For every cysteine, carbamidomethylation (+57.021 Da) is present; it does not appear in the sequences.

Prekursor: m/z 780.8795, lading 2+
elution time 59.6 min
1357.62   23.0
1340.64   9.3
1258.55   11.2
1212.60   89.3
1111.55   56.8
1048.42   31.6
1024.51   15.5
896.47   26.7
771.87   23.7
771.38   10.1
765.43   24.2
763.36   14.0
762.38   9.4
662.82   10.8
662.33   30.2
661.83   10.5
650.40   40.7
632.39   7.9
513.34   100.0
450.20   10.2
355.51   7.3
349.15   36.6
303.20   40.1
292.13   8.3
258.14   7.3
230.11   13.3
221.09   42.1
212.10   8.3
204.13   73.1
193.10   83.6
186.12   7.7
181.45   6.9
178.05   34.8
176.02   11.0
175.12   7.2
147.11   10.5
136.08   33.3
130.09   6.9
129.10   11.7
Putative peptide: GYQTSQMDHPIVGK, probability 0.99
Formula: C67H105N19O22S; Calculated mass: 1559.7402 Da; Share of listed intensity explained: 86%; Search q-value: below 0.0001; Source protein: Aspartyl/glutamyl-tRNA(Asn/Gln) amidotransferase subunit B (gatB, Q9HVT7); Protein's organism: Pseudomonas aeruginosa; Residues whose order the peaks leave open: G1-Y2, P10-I11
Fragment matches:
1357.62   23.0 b(12)
1340.64   9.3 ?
1258.55   11.2 b(11)
1212.60   89.3 y(11)
1111.55   56.8 y(10)
1048.42   31.6 b(9)
1024.51   15.5 y(9)
896.47   26.7 y(8)
771.87   23.7 p-H2O^2+
771.38   10.1 ?
765.43   24.2 y(7)
763.36   14.0 ?
762.38   9.4 ?
662.82   10.8 ?
662.33   30.2 y(12)-NH3^2+
661.83   10.5 y(12)-H2O^2+
650.40   40.7 y(6)
632.39   7.9 ?
513.34   100.0 y(5)
450.20   10.2 b(4)
355.51   7.3 ?
349.15   36.6 b(3)
303.20   40.1 y(3)
292.13   8.3 int. YQ
258.14   7.3 ?
230.11   13.3 int. QT
221.09   42.1 b(2)
212.10   8.3 int. QT-H2O
204.13   73.1 y(2)
193.10   83.6 a(2)
186.12   7.7 y(2)-H2O
181.45   6.9 ?
178.05   34.8 ?
176.02   11.0 ?
175.12   7.2 ?
147.11   10.5 y(1)
136.08   33.3 immonium Y
130.09   6.9 y(1)-NH3
129.10   11.7 y(1)-H2O

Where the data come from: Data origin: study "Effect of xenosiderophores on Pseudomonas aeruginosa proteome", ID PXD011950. Material from Pseudomonas aeruginosa PAO1 was analysed. Cells lysed by sonication; protein precipitated with ammonium acetate in methanol, reduced, alkylated and digested with trypsin; nanoLC-MS/MS on an EASY-nLC 1000 with a Q Exactive Plus, label-free shotgun proteomics. Experimental condition: strain: PAO1; material: cell lysate; medium: iron-starvation medium. The protease here was trypsin.